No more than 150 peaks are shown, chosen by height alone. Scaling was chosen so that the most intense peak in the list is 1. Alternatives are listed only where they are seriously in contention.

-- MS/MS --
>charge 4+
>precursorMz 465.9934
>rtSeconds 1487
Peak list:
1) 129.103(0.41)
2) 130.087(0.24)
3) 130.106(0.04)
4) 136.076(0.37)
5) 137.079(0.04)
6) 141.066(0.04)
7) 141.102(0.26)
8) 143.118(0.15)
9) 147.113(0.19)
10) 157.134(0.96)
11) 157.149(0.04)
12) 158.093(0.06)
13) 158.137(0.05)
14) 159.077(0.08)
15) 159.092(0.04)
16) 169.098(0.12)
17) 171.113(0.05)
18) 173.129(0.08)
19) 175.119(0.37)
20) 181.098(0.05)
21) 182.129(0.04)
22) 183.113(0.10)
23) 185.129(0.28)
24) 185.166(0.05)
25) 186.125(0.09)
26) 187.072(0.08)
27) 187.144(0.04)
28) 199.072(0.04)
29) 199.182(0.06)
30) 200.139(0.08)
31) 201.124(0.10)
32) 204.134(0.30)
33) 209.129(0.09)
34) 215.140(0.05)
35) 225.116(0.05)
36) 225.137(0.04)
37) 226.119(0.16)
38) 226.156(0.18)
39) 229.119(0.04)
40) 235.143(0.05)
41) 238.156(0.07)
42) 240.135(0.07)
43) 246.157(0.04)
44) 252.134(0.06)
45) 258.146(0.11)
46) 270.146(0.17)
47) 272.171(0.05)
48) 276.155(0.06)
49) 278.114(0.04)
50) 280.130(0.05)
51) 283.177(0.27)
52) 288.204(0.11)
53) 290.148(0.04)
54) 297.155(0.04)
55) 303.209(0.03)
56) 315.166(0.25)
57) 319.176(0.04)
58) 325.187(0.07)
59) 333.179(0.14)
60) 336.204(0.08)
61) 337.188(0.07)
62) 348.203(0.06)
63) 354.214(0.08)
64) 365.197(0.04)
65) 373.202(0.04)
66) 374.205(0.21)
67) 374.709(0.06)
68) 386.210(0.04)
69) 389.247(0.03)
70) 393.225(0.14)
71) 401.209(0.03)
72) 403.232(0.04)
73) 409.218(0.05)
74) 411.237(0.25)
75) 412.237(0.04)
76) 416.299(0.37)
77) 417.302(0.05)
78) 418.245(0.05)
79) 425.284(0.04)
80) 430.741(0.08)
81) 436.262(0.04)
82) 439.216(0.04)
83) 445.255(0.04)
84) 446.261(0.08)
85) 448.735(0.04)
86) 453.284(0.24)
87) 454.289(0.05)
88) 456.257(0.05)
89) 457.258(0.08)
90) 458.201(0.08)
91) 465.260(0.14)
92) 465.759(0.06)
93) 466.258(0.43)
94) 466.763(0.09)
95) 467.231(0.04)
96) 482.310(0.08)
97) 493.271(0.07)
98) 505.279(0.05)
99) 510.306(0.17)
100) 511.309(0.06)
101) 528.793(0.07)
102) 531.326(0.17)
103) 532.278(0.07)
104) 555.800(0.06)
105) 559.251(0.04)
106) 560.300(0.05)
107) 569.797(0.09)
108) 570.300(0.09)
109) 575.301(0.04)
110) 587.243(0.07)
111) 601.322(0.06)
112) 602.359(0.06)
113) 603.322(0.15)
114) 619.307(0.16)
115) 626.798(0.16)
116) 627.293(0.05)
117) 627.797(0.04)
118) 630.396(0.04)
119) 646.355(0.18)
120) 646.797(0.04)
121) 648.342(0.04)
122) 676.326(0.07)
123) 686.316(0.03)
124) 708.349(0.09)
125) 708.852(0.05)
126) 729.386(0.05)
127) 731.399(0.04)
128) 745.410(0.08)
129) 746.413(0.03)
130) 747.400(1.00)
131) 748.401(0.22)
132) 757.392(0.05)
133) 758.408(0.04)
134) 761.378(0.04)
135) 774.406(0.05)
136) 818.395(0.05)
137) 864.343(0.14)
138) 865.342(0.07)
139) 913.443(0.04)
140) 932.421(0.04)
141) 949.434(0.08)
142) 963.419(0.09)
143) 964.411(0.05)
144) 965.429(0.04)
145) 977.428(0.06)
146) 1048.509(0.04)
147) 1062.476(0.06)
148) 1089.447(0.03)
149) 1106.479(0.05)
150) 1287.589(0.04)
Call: KPQVVGERDEYNIE[Carbamidomethyl]K
Match probability: 65%
Not ruled out: KPQVVGERDEYNIEK[Carbamidomethyl] [5%]
Precursor neutral mass: 1859.944 Da
Peaks accounted for (best match):
129.10 y1-18
130.09 y1-17
130.11 y1-18 iso1
136.08 Imm-Y
137.08 Imm-Y iso1
147.11 y1
169.10 b3-17^2
209.13 b2-17
226.16 b2
315.17 y2-18
325.19 int(PQV)
333.18 y2
336.20 b3-18
337.19 b9^3
354.21 b3
436.26 b4-17
446.26 y3
453.28 b4
454.29 b4 iso1
458.20 int(GERD)
505.28 b9^2
560.30 y4
569.80 b10^2
570.30 b10^2 iso1
626.80 y9^2
646.80 y10-17^2
708.35 b12^2
708.85 b12^2 iso1
818.40 y13^2
949.43 y7-18

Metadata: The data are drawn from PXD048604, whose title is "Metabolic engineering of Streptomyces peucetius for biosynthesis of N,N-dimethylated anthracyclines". Sample organism: Streptomyces peucetius subsp. caesius. Digestion was done with trypsin. Acquisition details: instrument Q Exactive HF, fragmentation HCD.